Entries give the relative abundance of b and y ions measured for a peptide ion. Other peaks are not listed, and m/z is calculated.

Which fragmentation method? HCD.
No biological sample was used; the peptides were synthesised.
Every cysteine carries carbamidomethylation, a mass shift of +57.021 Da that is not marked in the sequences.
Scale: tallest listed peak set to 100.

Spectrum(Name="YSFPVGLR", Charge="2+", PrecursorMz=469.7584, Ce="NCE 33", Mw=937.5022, mass=[775.446, 688.414, 541.346, 444.293, 398.171, 345.224, 344.711, 288.203, 271.176, 251.103, 175.119], relInt=[29, 29, 100, 13, 3, 13, 7, 6, 34, 14, 25], ion=["y7", "y6", "y5", "y4", "b3", "y3", "y6²⁺", "y2", "y5²⁺", "b2", "y1"])

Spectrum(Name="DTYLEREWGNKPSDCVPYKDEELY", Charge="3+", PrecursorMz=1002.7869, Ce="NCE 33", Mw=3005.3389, mass=[1392.654, 1315.588, 1292.076, 1264.559, 1227.555, 1170.042, 1155.557, 1150.516, 1105.994, 1093.495, 1056.488, 1024.463, 975.936, 959.436, 926.402, 907.416, 871.901, 846.387, 807.853, 796.372, 788.873, 778.373, 759.327, 745.357, 696.831, 622.272, 493.229, 424.208, 380.145, 295.165, 217.082, 182.081], relInt=[60, 6, 10, 69, 12, 12, 6, 42, 23, 77, 86, 6, 56, 13, 21, 68, 6, 51, 9, 38, 13, 55, 10, 42, 6, 8, 21, 5, 52, 71, 64, 100], ion=["b11", "y10", "b21²⁺", "b10", "b20²⁺", "b19²⁺", "y9", "b9", "b18²⁺", "b8", "y8", "b17²⁺", "b16²⁺", "y7", "b15²⁺", "b7", "y14²⁺", "b14²⁺", "y13²⁺", "y6", "b13²⁺", "b6", "y12²⁺", "b12²⁺", "b11²⁺", "b5", "b4", "y3", "b3", "y2", "b2", "y1"])

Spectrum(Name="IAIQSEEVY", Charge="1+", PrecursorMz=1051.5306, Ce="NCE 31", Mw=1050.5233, mass=[870.457, 771.388, 642.346, 626.267, 539.235, 513.303, 426.271, 410.192, 298.213, 281.150, 185.128, 182.081], relInt=[6, 29, 17, 3, 3, 17, 42, 3, 54, 9, 100, 7], ion=["b8", "b7", "b6", "y5", "y4", "b5", "b4", "y3", "b3", "y2", "b2", "y1"])

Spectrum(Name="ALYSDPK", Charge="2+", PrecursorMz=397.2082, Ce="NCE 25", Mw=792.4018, mass=[722.372, 609.288, 550.251, 446.225, 361.690, 359.193, 348.192, 305.148, 244.166, 185.128, 147.113], relInt=[6, 96, 2, 13, 2, 3, 3, 2, 100, 28, 4], ion=["y6", "y5", "b5", "y4", "y6²⁺", "y3", "b3", "y5²⁺", "y2", "b2", "y1"])

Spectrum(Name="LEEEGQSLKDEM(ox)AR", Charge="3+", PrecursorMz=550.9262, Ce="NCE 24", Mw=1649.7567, mass=[769.344, 704.822, 640.301, 637.261, 575.780, 483.240, 372.177, 243.134], relInt=[33, 100, 15, 2, 11, 2, 2, 27], ion=["y13²⁺", "y12²⁺", "y11²⁺", "y5", "y10²⁺", "y8²⁺", "b3", "b2"])

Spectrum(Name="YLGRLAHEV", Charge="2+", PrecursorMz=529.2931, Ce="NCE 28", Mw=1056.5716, mass=[894.516, 811.457, 781.432, 674.398, 490.277, 470.754, 447.761, 406.232, 384.188, 277.155, 247.129, 118.086], relInt=[13, 54, 37, 33, 6, 100, 11, 75, 15, 9, 6, 7], ion=["y8", "b7", "y7", "b6", "b4", "b8²⁺", "y8²⁺", "b7²⁺", "y3", "b2", "y2", "y1"])

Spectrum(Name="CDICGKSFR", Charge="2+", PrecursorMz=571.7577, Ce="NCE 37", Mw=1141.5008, mass=[982.477, 867.451, 754.366, 594.336, 409.219, 389.149, 377.687, 276.065, 175.119], relInt=[15, 44, 100, 73, 34, 24, 15, 87, 86], ion=["y8", "y7", "y6", "y5", "y3", "b3", "y6²⁺", "b2", "y1"])